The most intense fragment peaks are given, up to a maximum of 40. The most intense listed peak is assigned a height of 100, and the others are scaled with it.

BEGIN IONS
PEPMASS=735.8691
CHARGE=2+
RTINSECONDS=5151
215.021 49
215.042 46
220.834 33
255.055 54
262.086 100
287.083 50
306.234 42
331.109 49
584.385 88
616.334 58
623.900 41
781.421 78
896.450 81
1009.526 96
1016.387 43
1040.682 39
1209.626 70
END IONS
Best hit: none found

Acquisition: Source species: Homo sapiens. Sample conditions: strain: HepG2; material: cells; health: hepatoblastoma; genotype: wild type; extract: lysine lactylation peptide enrichment (pan anti-Kla). The protease here was trypsin. Acquired on Q Exactive HF with HCD.